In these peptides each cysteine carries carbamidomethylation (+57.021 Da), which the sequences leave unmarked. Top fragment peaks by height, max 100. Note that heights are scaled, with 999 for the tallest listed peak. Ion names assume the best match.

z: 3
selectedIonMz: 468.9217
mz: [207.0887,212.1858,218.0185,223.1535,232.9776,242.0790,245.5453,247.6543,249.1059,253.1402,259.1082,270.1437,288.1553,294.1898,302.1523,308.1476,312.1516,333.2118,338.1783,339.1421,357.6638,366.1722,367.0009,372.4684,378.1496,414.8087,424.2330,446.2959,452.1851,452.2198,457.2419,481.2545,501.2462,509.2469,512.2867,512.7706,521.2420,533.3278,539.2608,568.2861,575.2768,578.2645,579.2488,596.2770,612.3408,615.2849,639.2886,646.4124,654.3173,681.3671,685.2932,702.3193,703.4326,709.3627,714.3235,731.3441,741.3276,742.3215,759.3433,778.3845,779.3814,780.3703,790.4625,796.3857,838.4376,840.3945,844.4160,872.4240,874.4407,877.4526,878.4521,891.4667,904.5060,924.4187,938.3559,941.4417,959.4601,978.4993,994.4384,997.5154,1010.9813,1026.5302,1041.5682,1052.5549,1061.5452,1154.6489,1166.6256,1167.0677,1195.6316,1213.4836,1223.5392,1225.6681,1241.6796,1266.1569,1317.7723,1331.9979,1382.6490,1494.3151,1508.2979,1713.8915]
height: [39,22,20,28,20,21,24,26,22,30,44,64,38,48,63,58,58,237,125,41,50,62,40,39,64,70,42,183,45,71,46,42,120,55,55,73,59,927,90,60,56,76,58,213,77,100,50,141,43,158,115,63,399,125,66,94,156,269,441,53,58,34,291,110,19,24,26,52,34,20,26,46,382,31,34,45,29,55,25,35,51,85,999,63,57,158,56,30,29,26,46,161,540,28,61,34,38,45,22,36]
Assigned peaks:
333.2118 → y3
446.2959 → y4
533.3278 → y5
646.4124 → y6
703.4326 → y7
790.4625 → y8
904.5060 → y9
1041.5682 → y10
1154.6489 → y11
1241.6796 → y12
501.2462 → b4
615.2849 → b5
308.1476 → b5++
702.3193 → b6
759.3433 → b7
872.4240 → b8
959.4601 → b9
512.2867 → y10-H2O++
512.7706 → y10-NH3++
612.3408 → y12-H2O++
685.2932 → b6-NH3
741.3276 → b7-H2O
941.4417 → b9-H2O
731.3441 → a7
270.1437 → SIS-H2O internal
288.1553 → SIS internal
338.1783 → SIH internal
339.1421 → HNS internal
Ranked matches:
#1 YSIHNSGISISVK (99%)
Modified residues: none
Molecular formula: C62H101N17O20
Backbone bonds with an ion: 10 of 12
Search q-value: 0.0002
Source protein: DNA mismatch repair protein MLH1 (Mlh1, Q8VDI4)
Residues: 183-195
Observed mass: 1403.743 Da

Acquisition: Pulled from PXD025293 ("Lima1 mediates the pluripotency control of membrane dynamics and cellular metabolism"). In terms of species, the sample is from Mus musculus. The sample: treatment: proximity-dependent biotinylation of Lima1 interactors; extract: anti-biotin antibody enrichment of biotinylated peptides. The proteins were cleaved with trypsin. Note that the instrument was timsTOF Pro. Peaks come from MaxQuant's processed lists, in which most multiply charged fragments are given as 1+.